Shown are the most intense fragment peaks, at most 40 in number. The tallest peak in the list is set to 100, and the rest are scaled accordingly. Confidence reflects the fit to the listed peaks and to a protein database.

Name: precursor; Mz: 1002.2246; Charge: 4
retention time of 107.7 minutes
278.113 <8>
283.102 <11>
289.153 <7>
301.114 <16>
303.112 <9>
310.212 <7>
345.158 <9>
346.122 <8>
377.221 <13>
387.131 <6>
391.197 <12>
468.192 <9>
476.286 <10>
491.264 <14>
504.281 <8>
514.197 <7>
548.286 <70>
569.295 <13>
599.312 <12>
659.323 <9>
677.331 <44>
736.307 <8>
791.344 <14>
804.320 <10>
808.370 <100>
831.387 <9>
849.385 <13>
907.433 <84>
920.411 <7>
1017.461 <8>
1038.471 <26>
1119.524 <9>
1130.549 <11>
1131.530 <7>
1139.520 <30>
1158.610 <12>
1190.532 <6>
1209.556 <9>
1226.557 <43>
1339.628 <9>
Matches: {"GILGYSEEPLVSGDYNGNINSSTIDALSTMVMEGNMVK": "fairly confident, 90%"}
Formula: C170H273N43O62S3
Monoisotopic mass: 4004.8693 Da
Explained intensity: 83%
Backbone bonds with an ion: 13 of 37
Protein's organism: Priestia megaterium
Order not fixed by the main ion series: G1-Y5, S6-E8, P9-V11, S12-A26, M36-K38
Ion assignments:
377.221 y3
491.264 y4
548.286 y5
677.331 y6
808.370 y7
907.433 y8
1038.471 y9
1139.520 y10
1226.557 y11
1339.628 y12
504.281 b5
849.385 b8
1158.610 b11
659.323 y6-H2O
791.344 y7-NH3
1119.524 y21-NH3++
831.387 b8-H2O
476.286 a5
278.113 int. YN
283.102 int. EGN-H2O
301.114 int. EGN
303.112 int. GNM
310.212 int. PLV
345.158 int. NMV
346.122 int. SEE
569.295 int. PLVSGD

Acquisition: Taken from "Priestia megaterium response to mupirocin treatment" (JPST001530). The sample analysed here came from Priestia megaterium NBRC 15308 = ATCC 14581. Experimental condition: strain: NBRC 15308 (ATCC 14581). Proteins were subjected to digestion with trypsin. The spectra were recorded on Q Exactive.